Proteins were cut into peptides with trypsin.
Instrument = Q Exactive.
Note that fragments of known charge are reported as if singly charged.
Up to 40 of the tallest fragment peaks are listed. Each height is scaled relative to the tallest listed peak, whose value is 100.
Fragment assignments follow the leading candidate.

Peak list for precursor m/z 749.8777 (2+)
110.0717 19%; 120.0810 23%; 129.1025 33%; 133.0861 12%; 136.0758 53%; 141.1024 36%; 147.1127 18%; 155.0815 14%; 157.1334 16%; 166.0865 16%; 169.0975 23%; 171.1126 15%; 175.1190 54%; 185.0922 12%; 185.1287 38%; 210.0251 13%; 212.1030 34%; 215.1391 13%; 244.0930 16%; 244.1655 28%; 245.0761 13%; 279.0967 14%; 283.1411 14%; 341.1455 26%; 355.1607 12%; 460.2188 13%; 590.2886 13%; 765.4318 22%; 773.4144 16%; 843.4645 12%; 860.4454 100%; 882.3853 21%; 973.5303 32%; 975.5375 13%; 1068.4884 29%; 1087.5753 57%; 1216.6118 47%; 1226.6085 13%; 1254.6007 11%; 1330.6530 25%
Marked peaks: a2 141.1024; b2 169.0975; y1 175.1190; PN internal 212.1030; NE internal 244.0930; b3 283.1411; PNE internal 341.1455; y6 773.4144; y7 860.4454; y8 973.5303; y9 1087.5753; y10 1216.6118; y11 1330.6530
Candidate: APNENLSNEELIR (confident, 99%)
Mods: none
Elemental formula: C62H103N19O24
Theoretical neutral mass: 1497.7423 Da
Backbone bonds with an ion: 7 of 12
Measured neutral mass: 1497.741 Da
Peptide ends: one end was not made by the enzyme
Stretches of unproven order: A1-P2, N8-I12